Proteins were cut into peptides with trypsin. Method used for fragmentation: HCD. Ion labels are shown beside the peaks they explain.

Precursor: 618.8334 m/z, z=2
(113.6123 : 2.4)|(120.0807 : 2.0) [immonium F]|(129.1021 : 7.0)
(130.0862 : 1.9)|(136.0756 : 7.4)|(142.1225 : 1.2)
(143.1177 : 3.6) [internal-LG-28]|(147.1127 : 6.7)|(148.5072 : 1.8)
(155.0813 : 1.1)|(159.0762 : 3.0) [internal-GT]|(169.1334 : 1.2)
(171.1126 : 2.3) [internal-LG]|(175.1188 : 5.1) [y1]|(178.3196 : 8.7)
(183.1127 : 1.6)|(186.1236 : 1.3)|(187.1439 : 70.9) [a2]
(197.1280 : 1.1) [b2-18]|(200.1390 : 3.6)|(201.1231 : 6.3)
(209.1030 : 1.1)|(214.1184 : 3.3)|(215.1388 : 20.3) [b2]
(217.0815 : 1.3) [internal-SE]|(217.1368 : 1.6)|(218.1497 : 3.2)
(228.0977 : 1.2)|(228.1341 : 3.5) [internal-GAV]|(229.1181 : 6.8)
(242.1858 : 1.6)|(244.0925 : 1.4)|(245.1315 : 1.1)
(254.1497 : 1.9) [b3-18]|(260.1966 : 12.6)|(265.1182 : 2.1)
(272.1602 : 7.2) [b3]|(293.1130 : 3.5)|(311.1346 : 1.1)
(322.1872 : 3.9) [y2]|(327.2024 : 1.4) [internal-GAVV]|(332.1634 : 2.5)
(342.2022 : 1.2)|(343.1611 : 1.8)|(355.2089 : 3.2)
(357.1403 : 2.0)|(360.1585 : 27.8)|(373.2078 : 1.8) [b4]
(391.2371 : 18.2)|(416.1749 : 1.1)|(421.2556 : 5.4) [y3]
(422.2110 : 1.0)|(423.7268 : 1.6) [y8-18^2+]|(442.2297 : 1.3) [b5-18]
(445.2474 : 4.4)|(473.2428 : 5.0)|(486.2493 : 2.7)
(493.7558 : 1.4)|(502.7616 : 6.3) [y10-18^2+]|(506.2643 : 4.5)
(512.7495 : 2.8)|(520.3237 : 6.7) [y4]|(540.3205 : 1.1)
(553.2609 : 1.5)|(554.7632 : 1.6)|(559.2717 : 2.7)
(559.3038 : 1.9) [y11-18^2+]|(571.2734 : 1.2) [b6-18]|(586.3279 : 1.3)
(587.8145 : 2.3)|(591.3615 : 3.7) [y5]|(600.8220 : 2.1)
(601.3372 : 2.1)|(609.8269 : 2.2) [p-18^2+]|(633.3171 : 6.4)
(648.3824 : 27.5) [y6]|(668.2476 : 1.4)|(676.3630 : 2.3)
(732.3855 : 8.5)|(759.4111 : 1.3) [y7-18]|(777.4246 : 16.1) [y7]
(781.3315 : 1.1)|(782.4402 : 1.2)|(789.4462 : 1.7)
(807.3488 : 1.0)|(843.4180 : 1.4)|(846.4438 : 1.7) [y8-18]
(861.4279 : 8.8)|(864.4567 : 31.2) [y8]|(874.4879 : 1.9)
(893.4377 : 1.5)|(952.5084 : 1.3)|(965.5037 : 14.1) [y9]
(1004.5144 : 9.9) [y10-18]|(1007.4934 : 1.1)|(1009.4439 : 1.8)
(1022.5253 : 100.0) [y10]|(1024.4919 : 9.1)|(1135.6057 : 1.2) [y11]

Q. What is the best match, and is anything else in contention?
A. TLGTSEGAVVFR [99%]

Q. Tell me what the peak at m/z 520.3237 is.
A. Ion: y4. m/z: 520.3237. Corresponds to the last 4 residues (VVFR), charge 1+.

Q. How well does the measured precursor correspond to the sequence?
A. With a calculated m/z of 618.8328, the error comes to +1.0 ppm.